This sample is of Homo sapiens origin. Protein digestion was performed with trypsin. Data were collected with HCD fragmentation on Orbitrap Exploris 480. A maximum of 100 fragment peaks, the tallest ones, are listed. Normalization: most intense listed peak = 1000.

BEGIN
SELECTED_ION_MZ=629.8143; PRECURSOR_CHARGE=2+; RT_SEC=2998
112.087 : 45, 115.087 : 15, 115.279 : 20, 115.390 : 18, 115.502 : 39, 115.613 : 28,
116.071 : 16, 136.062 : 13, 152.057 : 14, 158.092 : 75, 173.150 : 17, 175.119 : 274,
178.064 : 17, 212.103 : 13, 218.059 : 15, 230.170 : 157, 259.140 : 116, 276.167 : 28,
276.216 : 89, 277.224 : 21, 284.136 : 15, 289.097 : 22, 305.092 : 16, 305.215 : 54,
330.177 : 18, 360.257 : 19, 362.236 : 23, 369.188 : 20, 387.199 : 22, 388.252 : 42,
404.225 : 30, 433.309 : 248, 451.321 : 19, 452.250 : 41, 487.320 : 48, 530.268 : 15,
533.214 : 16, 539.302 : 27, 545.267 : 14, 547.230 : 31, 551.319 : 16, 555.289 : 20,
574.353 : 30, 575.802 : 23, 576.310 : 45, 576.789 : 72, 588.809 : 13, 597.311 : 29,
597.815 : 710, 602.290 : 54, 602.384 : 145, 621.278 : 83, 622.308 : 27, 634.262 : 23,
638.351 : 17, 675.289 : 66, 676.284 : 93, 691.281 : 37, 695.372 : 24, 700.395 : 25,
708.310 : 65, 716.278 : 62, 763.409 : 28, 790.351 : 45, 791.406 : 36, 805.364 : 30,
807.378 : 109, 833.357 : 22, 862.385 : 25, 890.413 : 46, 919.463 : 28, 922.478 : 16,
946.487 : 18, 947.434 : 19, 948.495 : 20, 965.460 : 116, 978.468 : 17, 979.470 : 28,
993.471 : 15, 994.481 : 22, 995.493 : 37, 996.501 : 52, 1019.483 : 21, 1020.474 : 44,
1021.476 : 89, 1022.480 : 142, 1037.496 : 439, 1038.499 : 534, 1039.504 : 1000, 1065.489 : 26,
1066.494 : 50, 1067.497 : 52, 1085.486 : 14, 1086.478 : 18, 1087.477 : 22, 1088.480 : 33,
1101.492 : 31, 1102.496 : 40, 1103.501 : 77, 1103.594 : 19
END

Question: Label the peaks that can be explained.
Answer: {"112.087": "imm R-NH3", "158.092": "y1-NH3+", "175.119": "y1+", "259.140": "y2-NH3+", "276.167": "y2+", "305.215": "cleaved tag", "387.199": "y3-NH3+", "404.225": "y3+", "452.250": "b1+", "487.320": "b2-CH4SO+", "547.230": "y4-NH3+", "551.319": "b2+", "574.353": "b3-CH4SO+", "597.815": "parent-CH4SO++", "621.278": "y5+", "638.351": "b3+", "691.281": "y6-NH3+", "695.372": "b4+", "708.310": "y6+", "790.351": "y7-NH3+", "791.406": "b5-CH4SO+", "807.378": "y7+", "919.463": "b6-CH4SO+", "965.460": "b6-H2O+", "1066.494": "b7-H2O+", "1067.497": "b7-H2O+ isotope"}

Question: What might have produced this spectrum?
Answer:
#1 [+304.2071]-M[+15.9949]VSGC[+57.0215]QTR - 99%

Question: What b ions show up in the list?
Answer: b1, b2, b3 and b4.

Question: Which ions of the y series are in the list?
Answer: y1, y2, y3, y5, y6 and y7.

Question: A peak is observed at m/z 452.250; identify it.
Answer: Identity of m/z 452.250: b1+ - the first residue (M), charge 1+.

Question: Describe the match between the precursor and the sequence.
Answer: The expected m/z is 629.8138, making the error +0.8 ppm.